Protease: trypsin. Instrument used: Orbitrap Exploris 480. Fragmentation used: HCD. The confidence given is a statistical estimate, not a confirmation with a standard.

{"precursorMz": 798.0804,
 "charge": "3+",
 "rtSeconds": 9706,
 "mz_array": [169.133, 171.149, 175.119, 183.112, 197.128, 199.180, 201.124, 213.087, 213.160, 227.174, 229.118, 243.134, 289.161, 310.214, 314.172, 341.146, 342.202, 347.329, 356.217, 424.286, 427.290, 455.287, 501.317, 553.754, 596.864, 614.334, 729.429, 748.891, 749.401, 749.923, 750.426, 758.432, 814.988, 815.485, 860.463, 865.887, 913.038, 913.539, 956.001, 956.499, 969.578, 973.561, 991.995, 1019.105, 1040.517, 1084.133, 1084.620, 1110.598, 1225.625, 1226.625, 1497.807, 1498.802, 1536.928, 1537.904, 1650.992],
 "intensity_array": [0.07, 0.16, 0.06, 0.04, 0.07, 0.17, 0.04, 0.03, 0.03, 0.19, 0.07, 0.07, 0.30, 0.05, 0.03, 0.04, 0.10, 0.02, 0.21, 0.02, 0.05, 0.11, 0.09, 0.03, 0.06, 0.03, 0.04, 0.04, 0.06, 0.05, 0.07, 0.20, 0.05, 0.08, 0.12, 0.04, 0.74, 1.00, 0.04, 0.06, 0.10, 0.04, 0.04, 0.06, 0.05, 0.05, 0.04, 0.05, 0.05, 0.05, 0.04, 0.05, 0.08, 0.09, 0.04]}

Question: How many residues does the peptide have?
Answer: Number of residues: 23.

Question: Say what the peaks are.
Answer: 175.119 y1 +R | 289.161 y3 +GG | 501.317 y5 +IV | 729.429 y7 +LD | 860.463 y8 +M | 973.561 y9 +I | 1110.598 y10 +H | 1225.625 y11 +D | 748.891 y14(2+) +GTI | 956.001 y18(2+) | 314.172 b3 +VVD | 356.217 y7-H2O(2+) | 171.149 a2 | 341.146 int DPAG | 342.202 int LDI | 956.499 y18(2+)+i | 1226.625 y11+i

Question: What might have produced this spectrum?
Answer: VVDPAGDELGTIDHIMLDIVGGR
ID confidence: very strong, 99%

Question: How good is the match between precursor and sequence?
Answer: The m/z calculates to 798.0774, so the error is +3.7 ppm.

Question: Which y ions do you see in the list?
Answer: y1, y3, y5, y7, y8, y9, y10, y11, y14 and y18.